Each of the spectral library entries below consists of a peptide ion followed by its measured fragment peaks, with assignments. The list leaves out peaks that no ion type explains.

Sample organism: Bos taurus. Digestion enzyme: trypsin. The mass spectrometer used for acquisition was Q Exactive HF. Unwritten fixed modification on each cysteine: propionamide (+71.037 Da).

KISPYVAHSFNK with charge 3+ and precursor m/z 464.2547
```text
129.102[100] (y1-H2O)
110.071[37] (imm. H)
136.076[29] (imm. Y)
147.113[24] (y1)
531.770[20] (y9²⁺)
703.352[19] (y6)
130.086[17] (y1-NH3)
575.286[15] (y10²⁺)
495.254[15] (y4)
632.315[14] (y5)
201.122[13] (internal IS)
802.413[10] (y7)
157.097[10] (internal SP-CO)
120.081[9] (imm. F)
261.123[9] (internal PY)
348.154[8] (internal SPY)
965.481[8] (y8)
185.092[7] (internal SP)
233.128[7] (internal PY-CO)
316.662[7] (y5²⁺)
614.304[6] (y5-H2O)
261.155[5] (y2)
360.189[5] (internal PYV)
483.248[5] (y8²⁺)
```
Reliability: 99%

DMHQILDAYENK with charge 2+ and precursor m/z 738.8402
```text
129.102[100] (y1-H2O)
110.071[73] (imm. H)
384.133[56] (b3)
615.807[54] (y10²⁺)
261.156[52] (y2)
136.076[48] (imm. Y)
512.193[47] (b4)
624.299[39] (y5)
924.415[38] (b8)
625.278[37] (b5)
965.493[37] (y8)
852.406[36] (y7)
102.055[32] (imm. E)
147.113[25] (y1)
853.390[23] (b7)
244.128[21] (y2-NH3)
366.125[21] (b3-H2O)
553.256[19] (y4)
```
Reliability: 99%

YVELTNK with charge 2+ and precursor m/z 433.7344
```text
136.076[100] (imm. Y)
235.144[78] (a2)
86.097[77] (imm. L/I)
72.081[62] (imm. V)
604.329[32] (y5)
129.102[26] (y1-H2O)
84.081[24] (imm. K-NH3)
147.113[14] (y1)
263.139[14] (b2)
362.204[12] (y3)
261.156[11] (y2)
74.061[10] (imm. T)
586.322[9] (y5-H2O)
475.286[9] (y4)
102.055[8] (imm. E)
216.098[8] (internal TN)
84.045[7] (imm. E-H2O)
703.391[7] (y6)
87.056[6] (imm. N)
```
Reliability: 99%